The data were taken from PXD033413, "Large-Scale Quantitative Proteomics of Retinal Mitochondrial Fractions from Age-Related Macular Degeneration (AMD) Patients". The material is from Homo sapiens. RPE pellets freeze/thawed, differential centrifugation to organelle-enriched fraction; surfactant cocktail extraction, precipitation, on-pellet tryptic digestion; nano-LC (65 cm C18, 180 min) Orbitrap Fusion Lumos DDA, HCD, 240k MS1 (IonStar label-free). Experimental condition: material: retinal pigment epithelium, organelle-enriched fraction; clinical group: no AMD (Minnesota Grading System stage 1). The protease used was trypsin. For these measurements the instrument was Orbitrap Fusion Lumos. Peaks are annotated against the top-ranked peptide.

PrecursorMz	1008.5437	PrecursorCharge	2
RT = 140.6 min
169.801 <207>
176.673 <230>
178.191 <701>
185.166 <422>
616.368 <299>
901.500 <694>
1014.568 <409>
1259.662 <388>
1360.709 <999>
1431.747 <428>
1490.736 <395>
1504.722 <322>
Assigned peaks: 616.368 (y6) | 901.500 (y9) | 1014.568 (y10) | 1259.662 (y12) | 1360.709 (y13) | 1431.747 (y14) | 185.166 (a2)
Candidate: VLAGPFATMNLGDLGAEVIK
Confidence: 0.90
Calculated monoisotopic mass: 2015.0761 Da | Mass error: -1.6 ppm | Matched intensity: 66% | Bond coverage: 6 of 19 | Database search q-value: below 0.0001 | From protein: Succinyl-CoA:glutarate CoA-transferase (SUGCT, Q9HAC7) | Residues whose order the peaks leave open: V1-F6, M9-N10, G12-L14, G15-K20